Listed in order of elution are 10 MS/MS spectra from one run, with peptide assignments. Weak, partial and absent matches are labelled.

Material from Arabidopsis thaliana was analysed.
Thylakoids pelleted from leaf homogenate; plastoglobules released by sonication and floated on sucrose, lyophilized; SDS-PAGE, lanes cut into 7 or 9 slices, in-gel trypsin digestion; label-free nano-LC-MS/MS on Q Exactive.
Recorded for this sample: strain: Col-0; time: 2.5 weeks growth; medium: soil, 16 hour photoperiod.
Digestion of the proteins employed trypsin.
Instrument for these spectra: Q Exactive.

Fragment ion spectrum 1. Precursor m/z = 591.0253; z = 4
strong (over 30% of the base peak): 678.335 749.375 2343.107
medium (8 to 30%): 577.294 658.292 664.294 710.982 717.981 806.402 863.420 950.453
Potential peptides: {"TIASPGHGIMAMDESNATC(+57.02)GK(+57.02)R": "low"}
Matched peaks:
577.294,y4
678.335,y5
749.375,y6
863.420,y7
950.453,y8

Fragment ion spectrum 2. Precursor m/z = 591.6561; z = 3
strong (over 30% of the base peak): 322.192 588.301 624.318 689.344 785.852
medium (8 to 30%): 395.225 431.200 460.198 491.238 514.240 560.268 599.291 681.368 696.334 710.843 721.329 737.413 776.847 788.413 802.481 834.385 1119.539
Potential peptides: {"EGILLKPSM(+15.99)VTPGAESK": "fairly high", "EGILLKP(+15.99)SMVTPGAESK": "very low"}
Matched peaks (first sequence):
395.225,b4-H2O
491.238,y5
560.268,y11++
588.301,y6
624.318,y12++
689.344,y7
737.413,y14++
788.413,y8
1119.539,y11

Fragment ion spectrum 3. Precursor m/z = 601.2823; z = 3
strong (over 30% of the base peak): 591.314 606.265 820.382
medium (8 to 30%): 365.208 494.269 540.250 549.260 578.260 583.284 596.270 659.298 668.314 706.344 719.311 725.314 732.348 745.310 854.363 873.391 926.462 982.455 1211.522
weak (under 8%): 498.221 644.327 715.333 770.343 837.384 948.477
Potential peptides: {"(+27.99)-FYKEEEKNDPEFAK": "fairly high"}
Matched peaks:
494.269,y4
578.260,b4-H2O
591.314,y5
596.270,b4
606.265,b9++
659.298,y11-H2O++
668.314,y11++
706.344,y6
719.311,b11++
725.314,b5
732.348,y12++
820.382,y7
854.363,b6
948.477,y8
982.455,b7
1211.522,b9

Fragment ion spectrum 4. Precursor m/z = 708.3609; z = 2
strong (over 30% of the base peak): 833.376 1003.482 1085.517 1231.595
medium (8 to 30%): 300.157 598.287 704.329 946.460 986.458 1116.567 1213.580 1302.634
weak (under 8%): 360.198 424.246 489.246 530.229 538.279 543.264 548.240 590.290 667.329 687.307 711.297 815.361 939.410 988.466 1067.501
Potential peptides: {"LAS(+27.99)IGLENTEANR": "fairly high"}
Matched peaks:
300.157,b3
360.198,y3
489.246,y4
590.290,y5
687.307,y6-NH3
704.329,y6
815.361,y7-H2O
833.376,y7
946.460,y8
986.458,y9-NH3
1003.482,y9
1116.567,y10
1213.580,y11-H2O
1231.595,y11
1302.634,y12

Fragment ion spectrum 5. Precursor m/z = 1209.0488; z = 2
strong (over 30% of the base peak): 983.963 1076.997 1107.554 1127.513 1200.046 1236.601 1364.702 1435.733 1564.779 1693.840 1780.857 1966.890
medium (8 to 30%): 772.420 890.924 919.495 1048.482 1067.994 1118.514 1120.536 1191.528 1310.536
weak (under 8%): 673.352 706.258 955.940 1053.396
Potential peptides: {"YTGEGESEEAKEGMFVK(+42.05)GYTY": "fairly high"}
Matched peaks:
673.352,y5
706.258,b7-H2O
772.420,y6
890.924,y15++
919.495,y7
983.963,y17++
1048.482,y18++
1053.396,b10
1067.994,b19++
1076.997,y19++
1107.554,y9
1118.514,b20++
1127.513,y20++
1200.046,p-H2O++
1236.601,y10
1310.536,b12
1364.702,y11
1435.733,y12
1564.779,y13
1693.840,y14
1780.857,y15
1966.890,y17

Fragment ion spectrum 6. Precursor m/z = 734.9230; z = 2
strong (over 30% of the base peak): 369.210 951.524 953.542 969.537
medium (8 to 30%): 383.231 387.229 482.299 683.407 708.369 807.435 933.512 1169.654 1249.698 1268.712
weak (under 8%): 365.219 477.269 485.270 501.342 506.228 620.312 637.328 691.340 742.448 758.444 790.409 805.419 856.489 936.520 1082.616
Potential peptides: {"TVVSIP(+15.99)NGPSALAVK": "very low", "TVVSIPNGP(+15.99)SALAVK": "very low"}
Matched peaks (first sequence):
369.210,b4-H2O
387.229,b4
482.299,b5-H2O
485.270,y10++
501.342,y5
742.448,y8
856.489,y9
951.524,y10-H2O
969.537,y10
1082.616,y11
1169.654,y12
1268.712,y13

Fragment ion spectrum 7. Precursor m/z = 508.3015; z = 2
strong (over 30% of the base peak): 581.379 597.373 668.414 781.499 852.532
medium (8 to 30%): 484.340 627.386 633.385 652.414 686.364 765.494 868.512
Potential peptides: {"FSLAP(+15.99)LVPR": "very low", "FSLAPLVP(+15.99)R": "very low"}
Matched peaks (first sequence):
597.373,y5
668.414,y6
781.499,y7
868.512,y8

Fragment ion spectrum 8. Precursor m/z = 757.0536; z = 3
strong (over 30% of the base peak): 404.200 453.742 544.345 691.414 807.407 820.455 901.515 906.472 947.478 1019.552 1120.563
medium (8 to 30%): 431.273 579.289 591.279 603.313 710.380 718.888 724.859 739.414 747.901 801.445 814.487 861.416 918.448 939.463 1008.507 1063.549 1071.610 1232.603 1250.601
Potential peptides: unidentified

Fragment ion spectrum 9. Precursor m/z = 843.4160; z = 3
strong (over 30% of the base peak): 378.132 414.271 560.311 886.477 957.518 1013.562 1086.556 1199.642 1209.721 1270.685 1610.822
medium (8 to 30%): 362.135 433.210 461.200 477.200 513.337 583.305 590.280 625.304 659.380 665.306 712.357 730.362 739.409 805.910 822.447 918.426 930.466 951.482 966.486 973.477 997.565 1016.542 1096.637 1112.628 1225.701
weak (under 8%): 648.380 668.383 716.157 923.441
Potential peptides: {"IGPDTVSTM(+15.99)PDQALEAFADHGIVK": "fairly high"}
Matched peaks:
583.305,b6
668.383,y6
739.409,y7
805.910,y15++
886.477,y8
918.426,b9
951.482,b10-CH4SO
957.518,y9
973.477,y18++
1086.556,y10
1199.642,y11
1270.685,y12
1610.822,y15

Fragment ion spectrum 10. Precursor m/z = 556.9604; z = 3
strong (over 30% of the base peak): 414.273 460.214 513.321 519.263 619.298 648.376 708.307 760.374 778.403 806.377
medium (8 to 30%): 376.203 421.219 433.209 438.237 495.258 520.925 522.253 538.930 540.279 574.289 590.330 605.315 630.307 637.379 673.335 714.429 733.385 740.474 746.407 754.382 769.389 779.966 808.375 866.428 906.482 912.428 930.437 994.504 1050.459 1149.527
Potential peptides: {"IPLSSQLPGDMVFIK + an aluminium ion in place of three protons (+23.958 Da) (site open)": "low"}
Matched peaks:
522.253,y9++
637.379,y5
673.335,y12++
769.389,y14-H2O++
778.403,y14++
912.428,y8-H2O
930.437,y8